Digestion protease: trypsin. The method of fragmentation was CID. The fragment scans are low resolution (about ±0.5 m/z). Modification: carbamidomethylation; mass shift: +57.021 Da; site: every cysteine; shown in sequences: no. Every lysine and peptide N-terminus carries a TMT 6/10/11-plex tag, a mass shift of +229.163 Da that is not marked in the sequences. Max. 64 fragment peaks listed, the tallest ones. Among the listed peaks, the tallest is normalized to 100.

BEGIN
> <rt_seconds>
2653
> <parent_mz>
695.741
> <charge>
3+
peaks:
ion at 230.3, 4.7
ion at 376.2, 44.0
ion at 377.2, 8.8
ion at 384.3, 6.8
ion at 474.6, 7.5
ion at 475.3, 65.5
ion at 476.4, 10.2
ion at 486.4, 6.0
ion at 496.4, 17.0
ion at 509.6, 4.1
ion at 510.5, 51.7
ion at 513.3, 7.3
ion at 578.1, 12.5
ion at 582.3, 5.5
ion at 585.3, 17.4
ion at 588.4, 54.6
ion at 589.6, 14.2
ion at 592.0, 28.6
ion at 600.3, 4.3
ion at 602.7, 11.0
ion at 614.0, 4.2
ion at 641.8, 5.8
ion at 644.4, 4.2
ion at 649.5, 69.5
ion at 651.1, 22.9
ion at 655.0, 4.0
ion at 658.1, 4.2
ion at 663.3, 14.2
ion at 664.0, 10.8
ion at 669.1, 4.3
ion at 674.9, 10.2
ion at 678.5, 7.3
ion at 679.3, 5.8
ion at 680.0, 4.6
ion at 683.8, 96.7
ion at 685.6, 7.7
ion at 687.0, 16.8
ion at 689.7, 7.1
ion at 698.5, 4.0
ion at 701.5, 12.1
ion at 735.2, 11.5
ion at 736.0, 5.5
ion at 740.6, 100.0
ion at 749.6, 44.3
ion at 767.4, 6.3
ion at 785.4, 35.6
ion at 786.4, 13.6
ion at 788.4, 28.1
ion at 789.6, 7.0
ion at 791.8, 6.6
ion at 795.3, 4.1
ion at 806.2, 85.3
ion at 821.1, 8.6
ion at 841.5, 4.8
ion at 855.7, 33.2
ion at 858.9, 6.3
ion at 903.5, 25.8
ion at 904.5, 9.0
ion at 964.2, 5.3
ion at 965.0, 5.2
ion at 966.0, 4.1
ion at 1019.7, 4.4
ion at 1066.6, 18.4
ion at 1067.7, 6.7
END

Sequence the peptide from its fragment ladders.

Precursor m/z = 695.741, charge = 3+, neutral mass = 2084.201 Da.

For the y series, read from the C-terminus and start from water plus a proton (19.018):
y1 376.2: +357.2 = K(+229.16)
y2 475.3: +99.1 = V
y3 588.4: +113.1 = L/I
y4 701.5: +113.1 = L/I
y5 788.4: +86.9 = S
y6 903.5: +115.1 = D
y7 1066.6: +163.1 = Y
From the last y ion to the intact peptide (MH+): 1018.6 = a stretch that the mass alone does not identify

b ladder, read from the N-terminal end, beginning with a proton (1.007):
b? 486.4: +485.4 = possibly Q + Q, after taking off the terminal +229.16
b? 585.3: +98.9 = V
b? 698.5: +113.2 = L/I
b? 785.4: +86.9 = S
b? 1019.7: +234.3 = a mass that would fit A + Y, or F + S, or H + P, or M(+15.99) + S

From these steps alone: <gap 485.4>VLS<gap 234.3>YDSLLVK. Mass does not tell L from I, so L stands for either.

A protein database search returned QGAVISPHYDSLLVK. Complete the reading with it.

485.4 Da is (+229.16)-QGA, whose residues add up to 485.280.
234.3 Da is PH, whose residues add up to 234.112.
Total: 2084.204 Da calculated, 2084.201 Da from the precursor.

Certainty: 0.99
Ions assigned: 376.2 -> y1, 377.2 -> y1 iso1, 475.3 -> y2, 476.4 -> y2 iso1, 486.4 -> b3, 510.5 -> b8++, 585.3 -> b4, 588.4 -> y3, 589.6 -> y3 iso1, 592.0 -> b9++, 602.7 -> y8++, 649.5 -> b10++, 651.1 -> y9++, 683.8 -> b11-H2O++, 698.5 -> b5, 701.5 -> y4, 749.6 -> b12++, 767.4 -> b6-H2O, 785.4 -> b6, 786.4 -> b6 iso1, 788.4 -> y5, 789.6 -> y5 iso1, 806.2 -> b13++, 855.7 -> b14++, 903.5 -> y6, 904.5 -> y6 iso1, 1019.7 -> b8, 1066.6 -> y7, 1067.7 -> y7 iso1